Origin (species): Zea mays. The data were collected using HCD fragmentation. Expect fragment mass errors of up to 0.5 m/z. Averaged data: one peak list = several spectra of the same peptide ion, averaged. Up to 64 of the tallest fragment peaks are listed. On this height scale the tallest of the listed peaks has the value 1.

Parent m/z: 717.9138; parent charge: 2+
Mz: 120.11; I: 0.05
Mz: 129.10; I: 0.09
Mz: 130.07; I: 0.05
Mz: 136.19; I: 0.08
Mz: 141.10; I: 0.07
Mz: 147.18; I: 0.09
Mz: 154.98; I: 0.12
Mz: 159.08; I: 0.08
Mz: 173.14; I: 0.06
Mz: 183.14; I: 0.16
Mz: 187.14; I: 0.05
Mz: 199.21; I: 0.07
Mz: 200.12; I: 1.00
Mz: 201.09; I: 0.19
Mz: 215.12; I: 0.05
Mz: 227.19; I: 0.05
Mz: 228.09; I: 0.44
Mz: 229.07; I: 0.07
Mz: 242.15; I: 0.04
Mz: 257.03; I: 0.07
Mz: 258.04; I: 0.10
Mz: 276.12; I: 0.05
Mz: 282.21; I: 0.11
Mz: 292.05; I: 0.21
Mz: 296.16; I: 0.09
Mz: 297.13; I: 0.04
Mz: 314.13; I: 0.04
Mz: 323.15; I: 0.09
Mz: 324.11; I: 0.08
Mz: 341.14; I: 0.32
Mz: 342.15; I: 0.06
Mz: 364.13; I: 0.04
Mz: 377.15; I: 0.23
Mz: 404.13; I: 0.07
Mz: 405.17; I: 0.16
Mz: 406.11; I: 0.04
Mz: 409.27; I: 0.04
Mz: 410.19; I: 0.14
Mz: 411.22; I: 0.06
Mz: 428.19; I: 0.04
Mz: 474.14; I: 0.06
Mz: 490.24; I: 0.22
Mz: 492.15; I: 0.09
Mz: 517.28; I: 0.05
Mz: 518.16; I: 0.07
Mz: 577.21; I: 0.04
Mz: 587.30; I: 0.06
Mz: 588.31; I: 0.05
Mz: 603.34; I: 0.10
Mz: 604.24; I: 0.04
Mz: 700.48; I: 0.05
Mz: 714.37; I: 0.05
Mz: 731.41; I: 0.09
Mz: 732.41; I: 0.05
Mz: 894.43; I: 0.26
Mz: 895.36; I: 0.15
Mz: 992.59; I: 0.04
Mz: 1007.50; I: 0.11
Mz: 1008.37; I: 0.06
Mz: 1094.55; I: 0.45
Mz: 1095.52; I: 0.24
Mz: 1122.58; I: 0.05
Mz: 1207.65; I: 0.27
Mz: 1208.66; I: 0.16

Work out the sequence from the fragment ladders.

At charge 2+, a precursor m/z of 717.9138 gives a neutral mass of 1433.813 Da.

y series, read from the C-terminus, beginning at water plus a proton (19.018):
y1 147.18: +128.16 = K/Q
y2 276.12: +128.94 = E
y3 377.15: +101.03 = T
y4 490.24: +113.09 = L/I
y5 603.34: +113.10 = L/I
y6 731.41: +128.07 = K/Q
y7 894.43: +163.02 = Y
y8 1007.50: +113.07 = L/I
y9 1094.55: +87.05 = S
y10 1207.65: +113.10 = L/I
How far from the last y ion to MH+? 227.17 = a mass that would fit A + R, or K/Q + V, or L/I + N

With a proton (1.007) as the starting point, the b ladder from the N-terminus reads:
b2 228.09: +227.08 = a mass that would fit A + R, or K/Q + V, or L/I + N
b3 341.14: +113.05 = L/I
b4 428.19: +87.05 = S

Reading, N- to C-terminus: <gap 227.08>LSLY(K/Q)LLTE(K/Q) (unresolved stretches are given as masses). L is written for L/I.

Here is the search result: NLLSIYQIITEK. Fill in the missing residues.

- NL: calculated 227.127, observed 227.08
Peptide mass: 1433.813 Da (calculated).

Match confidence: very high
Fragment assignments:
ion	m/z
a2+	200.12
y9+	1094.55
b2+	228.09
b3+	341.14
y10+	1207.65
y7+	894.43
y9+ isotope	1095.52
y3+	377.15
y4+	490.24
y10+ isotope	1208.66
y7+ isotope	895.36
b4-H2O+	410.19
y8+	1007.50
y5+	603.34
y2-H2O+	258.04
y1+	147.18
y6+	731.41
y1-H2O+	129.10
b3-H2O+	323.15
imm Y	136.19
y8+ isotope	1008.37
y6+ isotope	732.41
y6-NH3+	714.37
y2+	276.12
b4+	428.19
y5+ isotope	604.24